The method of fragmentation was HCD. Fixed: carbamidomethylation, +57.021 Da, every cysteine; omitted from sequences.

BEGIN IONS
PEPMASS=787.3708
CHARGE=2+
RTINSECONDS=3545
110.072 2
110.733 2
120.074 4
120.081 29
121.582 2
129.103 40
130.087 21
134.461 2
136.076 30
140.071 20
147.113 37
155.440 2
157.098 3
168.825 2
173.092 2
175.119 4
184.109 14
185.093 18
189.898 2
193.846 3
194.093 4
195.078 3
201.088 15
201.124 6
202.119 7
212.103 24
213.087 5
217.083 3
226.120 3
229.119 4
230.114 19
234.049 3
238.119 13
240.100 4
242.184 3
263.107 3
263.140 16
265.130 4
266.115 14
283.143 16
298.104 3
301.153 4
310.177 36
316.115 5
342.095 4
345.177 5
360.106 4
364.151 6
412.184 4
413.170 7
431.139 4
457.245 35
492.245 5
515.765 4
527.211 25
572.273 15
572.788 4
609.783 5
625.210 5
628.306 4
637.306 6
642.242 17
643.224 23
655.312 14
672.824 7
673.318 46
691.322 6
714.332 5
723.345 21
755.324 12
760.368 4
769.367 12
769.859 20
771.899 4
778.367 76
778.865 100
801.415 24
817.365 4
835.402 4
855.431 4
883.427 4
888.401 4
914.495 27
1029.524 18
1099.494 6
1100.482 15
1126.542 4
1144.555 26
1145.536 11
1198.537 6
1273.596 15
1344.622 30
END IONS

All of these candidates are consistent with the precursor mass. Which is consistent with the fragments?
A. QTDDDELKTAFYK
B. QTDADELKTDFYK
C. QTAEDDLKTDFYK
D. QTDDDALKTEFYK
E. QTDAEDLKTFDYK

C (QTAEDDLKTDFYK). Matched b and y fragment ions: 8 for A, 12 for B, 18 for C, 8 for D and 12 for E.

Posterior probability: 99%
Annotated peaks:
778.87 → p-NH3^2
778.37 → p-H2O^2
673.32 → y5
129.10 → y1-H2O
147.11 → y1
310.18 → y2
457.25 → y3
1344.62 → y11
136.08 → Imm-Y
120.08 → Imm-F
914.50 → y7
1144.56 → y9
527.21 → b5-H2O
801.42 → y6
212.10 → b2-H2O
643.22 → b6-NH3
130.09 → y1-NH3
723.35 → y12^2
230.11 → b2
1029.52 → y8
642.24 → b6-H2O
283.14 → b3-H2O
572.27 → y4
1100.48 → b10-NH3
201.09 → int. AE
1273.60 → y10
655.31 → y5-H2O
755.32 → b7-H2O
413.17 → b4-NH3
672.82 → y11^2
202.12 → a2
201.12 → int. DL-CO
637.31 → y10^2
364.15 → int. TDF
1099.49 → b10-H2O
213.09 → b2-NH3
316.12 → int. AED
492.25 → int. KTDF
345.18 → int. KTD
714.33 → b12^2
342.10 → int. EDD-H2O
883.43 → b8-H2O
412.18 → b4-H2O
1126.54 → y9-H2O
229.12 → int. DL
431.14 → int. AEDD
572.79 → y9^2
360.11 → int. EDD
628.31 → y10-H2O^2
301.15 → b3
298.10 → int. AED-H2O
217.08 → int. TD
173.09 → int. TA